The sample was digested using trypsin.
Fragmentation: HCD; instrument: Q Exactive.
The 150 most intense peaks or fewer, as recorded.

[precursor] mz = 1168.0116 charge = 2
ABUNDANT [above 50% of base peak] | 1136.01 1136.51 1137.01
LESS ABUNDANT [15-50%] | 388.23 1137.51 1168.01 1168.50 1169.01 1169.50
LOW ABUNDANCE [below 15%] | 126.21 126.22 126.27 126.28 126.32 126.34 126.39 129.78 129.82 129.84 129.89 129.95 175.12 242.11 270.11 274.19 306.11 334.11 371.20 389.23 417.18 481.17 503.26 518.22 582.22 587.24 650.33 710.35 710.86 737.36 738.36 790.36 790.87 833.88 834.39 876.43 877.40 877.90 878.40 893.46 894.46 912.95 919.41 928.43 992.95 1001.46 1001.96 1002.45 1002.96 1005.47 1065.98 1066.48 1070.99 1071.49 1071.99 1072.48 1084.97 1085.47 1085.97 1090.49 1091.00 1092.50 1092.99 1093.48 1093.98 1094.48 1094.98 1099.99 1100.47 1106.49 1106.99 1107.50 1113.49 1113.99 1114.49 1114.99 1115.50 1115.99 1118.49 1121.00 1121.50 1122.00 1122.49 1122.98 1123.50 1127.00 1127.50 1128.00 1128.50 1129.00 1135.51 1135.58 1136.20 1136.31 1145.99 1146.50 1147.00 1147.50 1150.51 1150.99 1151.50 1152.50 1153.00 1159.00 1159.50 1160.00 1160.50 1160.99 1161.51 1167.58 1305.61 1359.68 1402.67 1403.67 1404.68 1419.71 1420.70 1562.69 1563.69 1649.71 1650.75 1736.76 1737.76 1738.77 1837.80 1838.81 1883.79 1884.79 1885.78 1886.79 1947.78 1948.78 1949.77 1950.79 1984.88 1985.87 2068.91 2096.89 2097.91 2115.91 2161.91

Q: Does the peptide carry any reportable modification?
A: Yes, the following: carbamidomethylation on the N-terminus, oxidation on M1 and carbamidomethylation on C7.

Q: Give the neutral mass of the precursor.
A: Mass (neutral) 2334.009 Da, computed as (m/z − 1.00728) × 2.

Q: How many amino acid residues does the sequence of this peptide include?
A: 19 residues in total.

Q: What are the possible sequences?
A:
1) [Carbamidomethyl]-M[Oxidation]EFTSSC[Carbamidomethyl]PNVSERSFDNVR, high

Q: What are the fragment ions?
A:
y1 175.12
b2-CH4SO 270.11
y2 274.19
a2 306.11
b2 334.11
y3-NH3 371.20
y3 388.23
y3 iso1 389.23
b3-CH4SO 417.18
b3 481.17
y4 503.26
b4-CH4SO 518.22
b4 582.22
y5 650.33
y12(2+) 710.35
y12(2+) iso1 710.86
y6 737.36
y6 iso1 738.36
y13(2+) 790.36
y13(2+) iso1 790.87
y14(2+) 833.88
y7-NH3 876.43
y15(2+) 877.40
y15(2+) iso1 877.90
y15(2+) iso2 878.40
y7 893.46
y7 iso1 894.46
y16-NH3(2+) 919.41
y17(2+) 1001.46
y17(2+) iso1 1001.96
y8-NH3 1005.47
y18(2+) 1065.98
y18(2+) iso1 1066.48
y9-NH3 1092.50
parent-CH4SO(2+) 1136.01
parent-CH4SO(2+) iso1 1136.51
parent-CH4SO(2+) iso2 1137.01
parent-CH4SO(2+) iso3 1137.51
parent-H2O(2+) 1159.00
parent-NH3(2+) 1159.50
parent-NH3(2+) iso1 1160.00
parent-NH3(2+) iso2 1160.50
parent-NH3(2+) iso3 1160.99
parent(2+) 1168.01
parent(2+) iso1 1168.50
parent(2+) iso2 1169.01
parent(2+) iso3 1169.50
y11-NH3 1305.61
y12-NH3 1402.67
y12-NH3 iso1 1403.67
y12-NH3 iso2 1404.68
y13-NH3 1562.69
y13-NH3 iso1 1563.69
y15-NH3 1736.76
y15-NH3 iso1 1737.76
y15-NH3 iso2 1738.77
y16-NH3 1837.80
y16-NH3 iso1 1838.81
b16-CH4SO 1883.79
b16-CH4SO iso1 1884.79
b16-CH4SO iso2 1885.78
b16-CH4SO iso3 1886.79
b16 1947.78
b16 iso1 1948.78
b16 iso2 1949.77
y17-NH3 1984.88
y17-NH3 iso1 1985.87
b18-CH4SO 2096.89
b18-CH4SO iso1 2097.91

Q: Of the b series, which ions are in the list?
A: b2, b3, b4 and b16.

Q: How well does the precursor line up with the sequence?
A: The calculated m/z equals 1168.0075; accordingly, the error equals +3.5 ppm.